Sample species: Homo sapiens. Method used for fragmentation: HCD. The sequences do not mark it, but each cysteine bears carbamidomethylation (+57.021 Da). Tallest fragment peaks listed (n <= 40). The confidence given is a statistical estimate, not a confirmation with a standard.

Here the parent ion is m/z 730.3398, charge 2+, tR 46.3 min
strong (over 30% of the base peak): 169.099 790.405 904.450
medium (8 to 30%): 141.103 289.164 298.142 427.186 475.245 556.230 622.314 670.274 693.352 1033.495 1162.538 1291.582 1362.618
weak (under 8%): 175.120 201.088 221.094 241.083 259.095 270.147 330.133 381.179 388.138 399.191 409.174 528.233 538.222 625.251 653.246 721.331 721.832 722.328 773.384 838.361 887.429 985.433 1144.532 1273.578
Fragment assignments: y1 +R 175.120 | y2 +N 289.164 | y3 +W 475.245 | y4 +F 622.314 | y5 +A 693.352 | y6 +P 790.405 | y7 +N 904.450 | y8 +E 1033.495 | y9 +E 1162.538 | y10 +E 1291.582 | y11 +A 1362.618 | b2 +PA 169.099 | b3 +E 298.142 | b4 +E 427.186 | b5 +E 556.230 | b6 +N 670.274 | b8 +PA 838.361 | b9 +F 985.433 | y6-NH3 773.384 | y7-NH3 887.429 | y9-H2O 1144.532 | y10-H2O 1273.578 | b4-H2O 409.174 | b5-H2O 538.222 | b6-NH3 653.246 | a2 141.103 | a3 270.147 | a4 399.191 | a5 528.233 | precursor-H2O²⁺ 721.331 | precursor-NH3²⁺ 721.832 | int AE 201.088 | int EE-H2O 241.083 | int EE 259.095 | int AEE 330.133 | int EEE 388.138 | precursor-NH3²⁺ isotope 722.328
Peptide: PAEEENPAFWNR - 99%
Molecular formula: C65H90N18O21
Mass error: +8.4 ppm
Protein's organism: Homo sapiens
Measured neutral mass: 1458.665 Da
Order not shown by the fragments: none